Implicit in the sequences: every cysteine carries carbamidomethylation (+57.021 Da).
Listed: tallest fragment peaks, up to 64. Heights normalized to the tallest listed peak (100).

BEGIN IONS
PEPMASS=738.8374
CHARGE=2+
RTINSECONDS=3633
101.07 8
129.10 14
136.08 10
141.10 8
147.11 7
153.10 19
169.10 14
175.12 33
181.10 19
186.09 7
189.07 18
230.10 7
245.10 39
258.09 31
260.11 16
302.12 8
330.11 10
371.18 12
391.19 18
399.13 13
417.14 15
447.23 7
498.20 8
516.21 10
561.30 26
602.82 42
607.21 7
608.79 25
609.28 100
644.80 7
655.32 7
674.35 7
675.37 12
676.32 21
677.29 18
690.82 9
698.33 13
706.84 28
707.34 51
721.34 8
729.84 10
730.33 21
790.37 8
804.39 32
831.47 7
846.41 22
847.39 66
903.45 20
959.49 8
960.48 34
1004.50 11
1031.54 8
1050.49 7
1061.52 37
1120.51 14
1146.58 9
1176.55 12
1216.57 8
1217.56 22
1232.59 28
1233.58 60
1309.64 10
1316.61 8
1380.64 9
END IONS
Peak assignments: 245.10 = b2; 1061.52 = y10; 175.12 = y1; 804.39 = y7; 706.84 = prec-CH4SO^2; 1232.59 = y12; 561.30 = y5; 730.33 = prec-NH3^2; 676.32 = y6; 903.45 = y8; 181.10 = b2-CH4SO; 391.19 = y3; 399.13 = b4-NH3; 1004.50 = y9; 729.84 = prec-H2O^2; 302.12 = b3; 101.07 = imm. Q
Sequence: PM(ox)GNGTVQDAVTDR (0.99)
PTMs: oxidation on M2 | Formula: C58H97N19O24S | Calculated monoisotopic mass: 1475.6675 Da | Mass error: -4.9 ppm | Share of listed intensity explained: 31% | Bonds covered: 10 of 13 | Neutral mass: 1475.660 Da | Specificity: one end was not made by the enzyme

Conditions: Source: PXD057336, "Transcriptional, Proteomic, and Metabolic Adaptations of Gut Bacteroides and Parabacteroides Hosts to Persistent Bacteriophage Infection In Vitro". Protease used: trypsin. Fragmentation by HCD; spectra measured on Orbitrap Exploris 480.